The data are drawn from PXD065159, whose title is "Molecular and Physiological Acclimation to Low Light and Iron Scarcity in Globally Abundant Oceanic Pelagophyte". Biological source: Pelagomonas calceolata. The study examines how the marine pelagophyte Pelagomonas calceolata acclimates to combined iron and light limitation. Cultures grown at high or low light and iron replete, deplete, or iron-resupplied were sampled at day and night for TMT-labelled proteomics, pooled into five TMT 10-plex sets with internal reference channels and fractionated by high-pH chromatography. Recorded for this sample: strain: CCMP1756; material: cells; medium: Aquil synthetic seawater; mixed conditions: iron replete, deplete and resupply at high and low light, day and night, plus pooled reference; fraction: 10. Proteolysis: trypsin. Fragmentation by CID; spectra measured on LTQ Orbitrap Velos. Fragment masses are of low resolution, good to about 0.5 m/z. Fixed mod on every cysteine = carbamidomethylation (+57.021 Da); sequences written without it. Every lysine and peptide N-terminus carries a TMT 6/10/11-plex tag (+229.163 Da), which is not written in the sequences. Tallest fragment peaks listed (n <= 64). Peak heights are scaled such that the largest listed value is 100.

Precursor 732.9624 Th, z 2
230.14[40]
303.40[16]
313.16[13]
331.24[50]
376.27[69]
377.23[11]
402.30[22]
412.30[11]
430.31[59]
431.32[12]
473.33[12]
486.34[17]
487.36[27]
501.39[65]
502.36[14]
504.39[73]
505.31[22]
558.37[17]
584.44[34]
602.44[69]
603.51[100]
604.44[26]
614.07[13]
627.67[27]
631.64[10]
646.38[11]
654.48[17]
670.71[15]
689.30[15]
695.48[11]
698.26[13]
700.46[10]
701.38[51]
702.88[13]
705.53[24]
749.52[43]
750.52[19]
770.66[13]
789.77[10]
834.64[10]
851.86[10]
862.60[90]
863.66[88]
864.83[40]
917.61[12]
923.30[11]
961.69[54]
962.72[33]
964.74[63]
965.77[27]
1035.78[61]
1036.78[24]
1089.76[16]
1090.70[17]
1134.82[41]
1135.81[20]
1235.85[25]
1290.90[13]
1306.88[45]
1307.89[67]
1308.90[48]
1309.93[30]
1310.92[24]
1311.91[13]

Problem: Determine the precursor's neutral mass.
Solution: Neutral mass: 1463.910 Da; formula: (m/z − 1.00728) × 2.

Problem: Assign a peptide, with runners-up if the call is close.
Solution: TVATFIVQK 99%

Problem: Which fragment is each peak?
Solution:
y3 603.51
b6 862.60
y5 863.66
y2 504.39
y1 376.27
b4 602.44
b3 501.39
y6 964.74
y7 1035.78
b2 430.31
b7 961.69
b1 331.24
b5 749.52
y8 1134.82
y5 M+1 864.83
b4-H2O 584.44
b7 M+1 962.72
y2-NH3 487.36
y6 M+1 965.77
y3 M+1 604.44
y7 M+1 1036.78
a2 402.30
y2 M+1 505.31
y8 M+1 1135.81
b5 M+1 750.52
y2-H2O 486.34
a1 303.40
b8 1089.76
b3 M+1 502.36
a3 473.33
b2 M+1 431.32
b2-H2O 412.30
y1 M+1 377.23
a6 834.64

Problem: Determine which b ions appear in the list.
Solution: b1, b2, b3, b4, b5, b6, b7 and b8.